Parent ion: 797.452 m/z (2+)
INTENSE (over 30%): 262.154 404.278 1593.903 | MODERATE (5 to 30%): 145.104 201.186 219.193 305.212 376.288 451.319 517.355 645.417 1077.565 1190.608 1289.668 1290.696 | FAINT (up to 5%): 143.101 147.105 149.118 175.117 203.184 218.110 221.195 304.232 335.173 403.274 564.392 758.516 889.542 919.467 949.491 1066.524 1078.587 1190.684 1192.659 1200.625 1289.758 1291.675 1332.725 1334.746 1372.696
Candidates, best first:
* (+304.21)-VLQLMNLTDSR - high
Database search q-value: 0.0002 | Species: Homo sapiens | Precursor neutral mass: 1592.889 Da
Ions assigned: 262.154 is y(2)+ | 404.278 is b(1)+ | 1190.608 is y(10)+ | 517.355 is b(2)+ | 645.417 is b(3)+ | 305.212 is cleaved tag | 376.288 is a(1)+ | 758.516 is b(4)+ | 889.542 is b(5)+ | 175.117 is y(1)+ | 949.491 is y(8)+ | 1332.725 is b(9)+

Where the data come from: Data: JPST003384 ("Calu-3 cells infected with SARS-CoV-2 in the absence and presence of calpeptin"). The sample originates from Homo sapiens. Sample conditions: strain: Calu-3; material: cells. Peptides were produced with trypsin as the protease. Tandem mass spectra were obtained on TripleTOF 5600.